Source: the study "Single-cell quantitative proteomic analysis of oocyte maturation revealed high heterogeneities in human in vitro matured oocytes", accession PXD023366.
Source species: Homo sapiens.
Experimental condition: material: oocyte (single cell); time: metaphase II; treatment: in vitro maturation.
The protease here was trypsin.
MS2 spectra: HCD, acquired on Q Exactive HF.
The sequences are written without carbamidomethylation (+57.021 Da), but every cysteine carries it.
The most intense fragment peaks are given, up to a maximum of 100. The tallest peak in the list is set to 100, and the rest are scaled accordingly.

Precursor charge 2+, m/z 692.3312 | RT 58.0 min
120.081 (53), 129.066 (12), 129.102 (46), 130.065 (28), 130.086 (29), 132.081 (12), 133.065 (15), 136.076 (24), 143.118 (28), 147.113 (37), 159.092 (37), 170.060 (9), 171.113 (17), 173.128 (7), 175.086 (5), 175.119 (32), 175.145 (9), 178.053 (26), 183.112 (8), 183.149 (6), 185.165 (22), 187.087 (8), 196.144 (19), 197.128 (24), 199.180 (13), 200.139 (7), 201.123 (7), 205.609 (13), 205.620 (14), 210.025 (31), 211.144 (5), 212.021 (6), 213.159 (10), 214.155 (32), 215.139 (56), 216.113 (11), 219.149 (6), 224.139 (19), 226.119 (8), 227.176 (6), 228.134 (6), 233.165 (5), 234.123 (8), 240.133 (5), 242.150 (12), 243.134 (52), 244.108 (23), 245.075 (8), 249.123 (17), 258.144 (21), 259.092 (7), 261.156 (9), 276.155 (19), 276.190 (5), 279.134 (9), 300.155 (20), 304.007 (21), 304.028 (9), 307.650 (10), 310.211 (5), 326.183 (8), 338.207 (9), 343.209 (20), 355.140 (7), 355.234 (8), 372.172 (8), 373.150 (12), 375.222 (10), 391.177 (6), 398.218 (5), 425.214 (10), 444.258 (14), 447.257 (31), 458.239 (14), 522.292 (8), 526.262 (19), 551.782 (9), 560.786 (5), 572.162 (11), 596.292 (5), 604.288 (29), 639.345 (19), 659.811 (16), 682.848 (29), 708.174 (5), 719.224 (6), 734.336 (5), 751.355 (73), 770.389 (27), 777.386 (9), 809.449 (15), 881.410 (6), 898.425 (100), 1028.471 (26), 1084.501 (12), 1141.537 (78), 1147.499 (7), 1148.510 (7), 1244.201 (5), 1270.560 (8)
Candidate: LEGWFFCTPAR
Confidence: 99%
PTMs: only the fixed ones | Monoisotopic mass: 1382.6441 Da | Share of listed intensity explained: 32% | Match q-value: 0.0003 | Residues the ladder does not order: P9-A10
Identified fragments:
y(1) 175.119
y(3) 343.209
y(4) 444.258
y(5) 604.288
y(6) 751.355
y(7) 898.425
y(8) 1084.501
y(10) 1270.560
b(2) 243.134
b(3) 300.155
y(3)-NH3 326.183
y(6)-NH3 734.336
a(2) 215.139
internal-EGW-H2O 355.140
internal-EGW 373.150
internal-GWF 391.177
immonium F 120.081
immonium W 159.092